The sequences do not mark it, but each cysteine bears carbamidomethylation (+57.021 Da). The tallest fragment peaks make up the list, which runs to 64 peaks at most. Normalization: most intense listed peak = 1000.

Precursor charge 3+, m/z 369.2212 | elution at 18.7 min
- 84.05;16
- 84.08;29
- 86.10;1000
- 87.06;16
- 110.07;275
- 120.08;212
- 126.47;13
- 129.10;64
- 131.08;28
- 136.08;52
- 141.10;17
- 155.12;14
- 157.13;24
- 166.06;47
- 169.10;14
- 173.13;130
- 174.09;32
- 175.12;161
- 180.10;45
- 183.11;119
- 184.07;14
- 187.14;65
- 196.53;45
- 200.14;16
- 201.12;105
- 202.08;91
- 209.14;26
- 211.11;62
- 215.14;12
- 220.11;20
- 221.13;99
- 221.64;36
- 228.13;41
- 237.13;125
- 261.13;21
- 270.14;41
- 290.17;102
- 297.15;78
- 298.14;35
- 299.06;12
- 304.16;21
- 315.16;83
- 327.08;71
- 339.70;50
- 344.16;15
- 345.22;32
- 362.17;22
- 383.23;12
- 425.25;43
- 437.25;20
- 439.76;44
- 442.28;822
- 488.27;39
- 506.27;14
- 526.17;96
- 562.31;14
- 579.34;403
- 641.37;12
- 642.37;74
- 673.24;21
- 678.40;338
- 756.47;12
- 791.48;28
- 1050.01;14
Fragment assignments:
ion	m/z
y(1) +R	175.12
y(3) +AV	345.22
y(4) +P	442.28
y(4)++	221.64
y(5) +H	579.34
y(5)++	290.17
y(6) +V	678.40
y(6)++	339.70
y(7) +I	791.48
y(8)++ +S	439.76
b(2) +LN	228.13
b(3) +S	315.16
y(4)-NH3	425.25
y(5)-NH3	562.31
y(9)-NH3++	488.27
b(2)-NH3	211.11
b(3)-H2O	297.15
b(3)-NH3	298.14
a(2)	200.14
internal PA-CO	141.10
internal PA	169.10
internal SI-CO	173.13
internal NS-CO	174.09
internal SI-H2O	183.11
internal NS-H2O	184.07
internal SI	201.12
internal NS	202.08
internal VH-CO	209.14
internal VH	237.13
internal SIVH	437.25
imm L/I	86.10
imm N	87.06
imm H	110.07
Hits:
  LNSIVHPAVR | 99%
Molecular formula: C49H84N16O13
Calculated monoisotopic mass: 1104.6404 Da
Explained intensity: 78%
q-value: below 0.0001
From protein: Dephospho-CoA kinase (SMACR_06457, A0A8S8ZNR2)
Organism: Sordaria macrospora
Order taken from the database: L1-N2, A8-V9

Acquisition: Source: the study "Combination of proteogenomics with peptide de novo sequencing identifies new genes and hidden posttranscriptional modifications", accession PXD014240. Species: Sordaria macrospora. Sample conditions: strain: R19027 (wild type); genotype: wild type; genome: PRJNA391581; material: mycelium; time: 7 days; medium: BMM liquid medium; method: trypsin digestion, pH 8. Digestion: trypsin.